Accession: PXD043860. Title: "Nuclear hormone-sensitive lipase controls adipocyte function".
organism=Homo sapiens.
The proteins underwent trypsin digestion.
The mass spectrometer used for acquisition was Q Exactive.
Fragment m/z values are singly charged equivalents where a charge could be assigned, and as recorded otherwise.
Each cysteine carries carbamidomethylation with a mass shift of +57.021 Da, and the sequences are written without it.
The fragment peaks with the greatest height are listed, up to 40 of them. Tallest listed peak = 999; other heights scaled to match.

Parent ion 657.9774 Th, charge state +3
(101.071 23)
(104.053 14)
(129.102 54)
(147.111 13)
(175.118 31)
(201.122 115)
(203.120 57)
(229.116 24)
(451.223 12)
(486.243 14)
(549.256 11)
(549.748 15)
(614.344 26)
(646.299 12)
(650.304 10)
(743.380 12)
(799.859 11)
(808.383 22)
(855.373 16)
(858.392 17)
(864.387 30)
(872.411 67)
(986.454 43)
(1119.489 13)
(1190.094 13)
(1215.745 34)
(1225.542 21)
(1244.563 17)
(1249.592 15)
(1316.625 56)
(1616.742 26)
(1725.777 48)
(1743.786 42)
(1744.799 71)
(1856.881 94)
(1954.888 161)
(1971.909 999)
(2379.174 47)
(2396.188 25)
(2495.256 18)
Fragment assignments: y1 +R (175.118), y5 (614.344), y6 +E (743.380), y7 +E (872.411), y11 (1316.625), y11-NH3(2+) (650.304), precursor (1971.909)
Ranked matches:
1. [Acetyl]-ADAEARAEFPEEARPDR, 90%
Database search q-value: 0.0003
Protein: Transketolase-like protein 1 (TKTL1, P51854)
Protein positions: 2-18
Observed mass: 1970.910 Da